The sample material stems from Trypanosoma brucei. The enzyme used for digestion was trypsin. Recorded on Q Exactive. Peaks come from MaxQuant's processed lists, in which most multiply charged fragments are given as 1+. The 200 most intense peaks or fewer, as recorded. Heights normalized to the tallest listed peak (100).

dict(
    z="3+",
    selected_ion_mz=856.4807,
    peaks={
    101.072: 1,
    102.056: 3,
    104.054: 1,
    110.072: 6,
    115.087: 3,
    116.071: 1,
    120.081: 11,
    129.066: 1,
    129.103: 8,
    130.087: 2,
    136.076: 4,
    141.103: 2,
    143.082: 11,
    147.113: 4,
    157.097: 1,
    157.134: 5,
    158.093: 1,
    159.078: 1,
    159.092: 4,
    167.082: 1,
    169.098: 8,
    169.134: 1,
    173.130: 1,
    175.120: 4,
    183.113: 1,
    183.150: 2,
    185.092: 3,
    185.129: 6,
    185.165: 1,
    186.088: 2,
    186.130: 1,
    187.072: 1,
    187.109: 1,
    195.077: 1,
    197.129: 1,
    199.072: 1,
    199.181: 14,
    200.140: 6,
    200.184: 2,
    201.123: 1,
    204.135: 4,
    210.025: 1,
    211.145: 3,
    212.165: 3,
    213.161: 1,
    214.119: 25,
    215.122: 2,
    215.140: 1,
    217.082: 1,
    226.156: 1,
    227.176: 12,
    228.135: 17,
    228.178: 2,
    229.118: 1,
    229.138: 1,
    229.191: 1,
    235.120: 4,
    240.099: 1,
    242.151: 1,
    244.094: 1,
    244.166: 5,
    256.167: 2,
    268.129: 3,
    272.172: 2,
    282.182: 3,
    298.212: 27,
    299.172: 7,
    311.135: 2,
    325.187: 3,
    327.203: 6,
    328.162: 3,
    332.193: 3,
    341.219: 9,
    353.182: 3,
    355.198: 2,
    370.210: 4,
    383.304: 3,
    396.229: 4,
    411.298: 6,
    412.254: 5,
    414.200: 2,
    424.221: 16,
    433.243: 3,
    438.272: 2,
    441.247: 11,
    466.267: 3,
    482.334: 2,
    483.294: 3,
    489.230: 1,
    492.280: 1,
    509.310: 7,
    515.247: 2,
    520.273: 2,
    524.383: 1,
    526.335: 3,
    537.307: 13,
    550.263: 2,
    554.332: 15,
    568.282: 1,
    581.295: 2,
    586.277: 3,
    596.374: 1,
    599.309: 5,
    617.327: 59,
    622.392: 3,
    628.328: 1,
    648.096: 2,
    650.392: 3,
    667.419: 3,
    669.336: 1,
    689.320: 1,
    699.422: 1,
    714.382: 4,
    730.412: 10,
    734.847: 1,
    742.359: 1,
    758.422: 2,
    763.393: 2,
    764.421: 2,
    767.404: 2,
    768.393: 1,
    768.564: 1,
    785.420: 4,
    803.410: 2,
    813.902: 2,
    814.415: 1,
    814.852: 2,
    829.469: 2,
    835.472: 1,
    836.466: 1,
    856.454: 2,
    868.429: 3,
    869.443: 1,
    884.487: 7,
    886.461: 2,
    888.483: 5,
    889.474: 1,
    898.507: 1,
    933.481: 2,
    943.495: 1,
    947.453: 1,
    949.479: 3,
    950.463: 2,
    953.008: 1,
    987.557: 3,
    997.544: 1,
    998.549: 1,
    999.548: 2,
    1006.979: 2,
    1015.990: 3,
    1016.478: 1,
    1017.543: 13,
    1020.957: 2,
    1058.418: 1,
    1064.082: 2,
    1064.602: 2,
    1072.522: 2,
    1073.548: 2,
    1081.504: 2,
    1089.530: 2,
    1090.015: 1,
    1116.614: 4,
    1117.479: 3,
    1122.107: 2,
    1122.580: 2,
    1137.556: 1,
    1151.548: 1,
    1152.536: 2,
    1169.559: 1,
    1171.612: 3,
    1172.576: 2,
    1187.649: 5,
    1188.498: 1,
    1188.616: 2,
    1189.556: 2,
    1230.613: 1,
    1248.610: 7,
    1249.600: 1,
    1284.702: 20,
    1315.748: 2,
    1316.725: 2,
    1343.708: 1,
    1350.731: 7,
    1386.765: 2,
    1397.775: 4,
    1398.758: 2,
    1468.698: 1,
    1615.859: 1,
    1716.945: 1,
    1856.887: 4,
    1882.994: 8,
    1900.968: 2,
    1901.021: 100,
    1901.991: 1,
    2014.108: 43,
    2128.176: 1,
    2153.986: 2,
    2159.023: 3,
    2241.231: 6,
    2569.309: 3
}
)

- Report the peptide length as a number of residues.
  27 residues.

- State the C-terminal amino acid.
  K, lysine.

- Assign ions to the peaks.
  y1: 147.113
y2: 204.135
y3: 332.193
y4: 433.243
y5: 520.273
y6: 617.327
y7: 730.412
y10: 1017.543
y11: 1116.614
y12: 1187.649
y13: 1315.748
y18: 1716.945
y20: 1901.021
y21: 2014.108
y23: 2241.231
b2: 143.082
b3: 214.119
b4: 327.203
b5: 441.247
b6: 554.332
b7: 667.419
y1-H2O: 129.103
y1-NH3: 130.087
y2-NH3: 187.109
y9-NH3: 943.495
b5-NH3: 424.221
b6-NH3: 537.307
b7-NH3: 650.392
a2: 115.087
a6: 526.335
internal-GA: 129.066
internal-VG: 157.097
internal-AL-CO: 157.134
internal-QG-CO: 158.093
internal-TG: 159.078
internal-PS-H2O: 167.082
internal-IP-CO: 183.150
internal-PS: 185.092
internal-AL: 185.129
internal-VI-CO: 185.165
internal-QG: 186.088
internal-II-CO: 199.181
internal-AK: 200.140
internal-IP: 211.145
internal-VI: 213.161
internal-II: 227.176
internal-LN: 228.135
internal-AAL: 256.167
internal-ALN: 299.172
internal-LNI: 341.219
internal-AALN: 370.210
internal-ALNI: 412.254
internal-PSTQ: 414.200
internal-NIIP: 438.272
internal-PSTTGA: 515.247
immonium Q: 101.072
immonium M: 104.054
internal-AL isotope: 186.130
internal-II-CO isotope: 200.184
b3 isotope: 215.122
internal-II isotope: 228.178
internal-LN isotope: 229.138

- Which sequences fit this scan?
  AAALNIIPSTTGAAKAVGMVIPSTQGK 0.99

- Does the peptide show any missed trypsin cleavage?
  Number missed: 1, directly after K15.

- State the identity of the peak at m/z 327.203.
  mz=327.203; ion=b4; description=the first 4 residues (AAAL), charge 1+

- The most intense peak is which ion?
  m/z 1901.021 is labelled y20, which refers to the last 20 residues (PSTTGAAKAVGMVIPSTQGK), charge 1+.